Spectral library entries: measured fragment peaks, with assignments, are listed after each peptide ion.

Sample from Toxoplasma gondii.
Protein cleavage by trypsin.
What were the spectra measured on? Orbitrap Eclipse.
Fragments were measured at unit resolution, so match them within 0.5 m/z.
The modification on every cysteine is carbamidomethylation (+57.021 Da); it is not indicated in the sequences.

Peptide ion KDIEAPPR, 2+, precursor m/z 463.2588
84.01=767 86.04=999[immonium L/I] 101.13=195[a1] 110.17=288 126.16=207 129.10=657 143.14=232 147.07=210
175.18=275[y1] 215.17=354 233.77=173 243.09=384 272.19=346[y2] 314.22=200 342.01=243[y6 2+] 352.01=242
353.48=164 357.49=199 369.09=413[y3] 397.90=293 437.91=189 440.29=280[y4] 441.56=191 445.13=227
454.83=397 466.24=816 467.63=167 565.52=198 569.54=357 570.32=256 585.30=304 626.37=194[a6]
682.45=303[y6] 683.40=429 684.36=231 755.39=165 797.41=178[y7] 798.54=176 811.34=185 812.58=170
Reliability: confident, 99%

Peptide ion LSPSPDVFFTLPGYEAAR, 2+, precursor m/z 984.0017
157.05=91 175.14=58[y1] 185.08=162 201.16=53[b2] 213.12=109 282.14=48 284.18=49 312.18=198
317.22=55[y3] 397.23=111 459.23=57 468.32=60 496.28=152 606.37=67 643.41=72 666.41=53[y6]
689.47=54 763.47=999[y7] 764.47=232[y7 isotope] 782.80=53 790.44=71 791.87=157[y14 2+] 792.53=84 802.50=63
876.56=215[y8] 877.56=88[y8 isotope] 884.19=282[y16 2+] 927.68=69[y17 2+] 977.63=441[y9] 978.68=175[y9 isotope] 1124.70=503[y10] 1125.71=207[y10 isotope]
1271.76=676[y11] 1272.74=342[y11 isotope] 1370.91=103[y12] 1485.92=53[y13] 1582.96=315[y14] 1584.02=251[y14 isotope] 1669.92=72[y15] 1670.86=49[y15 isotope]
Reliability: confident, 99%